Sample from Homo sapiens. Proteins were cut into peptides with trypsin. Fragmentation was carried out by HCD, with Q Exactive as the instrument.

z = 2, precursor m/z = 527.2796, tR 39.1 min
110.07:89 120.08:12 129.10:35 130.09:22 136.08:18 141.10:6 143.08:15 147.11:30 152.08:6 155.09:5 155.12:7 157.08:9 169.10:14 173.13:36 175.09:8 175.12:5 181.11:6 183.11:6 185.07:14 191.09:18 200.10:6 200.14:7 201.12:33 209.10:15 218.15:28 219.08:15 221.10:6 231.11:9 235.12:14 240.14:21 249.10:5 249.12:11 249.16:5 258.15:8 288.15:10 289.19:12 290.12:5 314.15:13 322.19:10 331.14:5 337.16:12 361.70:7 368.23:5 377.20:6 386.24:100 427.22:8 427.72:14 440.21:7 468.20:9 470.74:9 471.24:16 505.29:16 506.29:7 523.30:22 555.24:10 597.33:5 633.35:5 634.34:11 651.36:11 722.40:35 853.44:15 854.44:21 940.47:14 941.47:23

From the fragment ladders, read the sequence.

The precursor is at m/z 527.2796, its charge is 2+, and its neutral mass is 1052.545 Da.

y ladder, read from the C-terminal end, beginning with water plus a proton (19.018):
y1 147.11: +128.09 = K
y2 218.15: +71.04 = A
y3 289.19: +71.04 = A
y4 386.24: +97.05 = P
y5 523.30: +137.06 = H
y6 651.36: +128.06 = Q
y7 722.40: +71.04 = A
y8 853.44: +131.04 = M
y9 940.47: +87.03 = S
Taking the last y ion from MH+ leaves 113.08 = L/I

The match is the peptide LSMAQHPAAK. Its calculated mass is 1052.544 Da. The masses do not tell L from I, so that choice is not read from the ladders.

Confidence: firm, 99%
What each peak is:
110.07,Imm-H
129.10,y1-H2O
130.09,y1-NH3
141.10,int. PA-CO
143.08,int. AA
147.11,y1
169.10,int. PA
173.13,a2
183.11,b2-H2O
191.09,int. SM-CO
200.10,int. AQ
200.14,y2-H2O
201.12,b2
218.15,y2
219.08,int. SM
235.12,int. HP
240.14,int. PAA
289.19,y3
290.12,int. SMA
314.15,b3-H2O
331.14,int. MAQ
337.16,int. AQH
361.70,y7++
368.23,y4-H2O
377.20,int. HPAA
386.24,y4
427.22,y8++
468.20,int. MAQH
470.74,y9++
523.30,y5
634.34,y6-NH3
651.36,y6
722.40,y7
853.44,y8
940.47,y9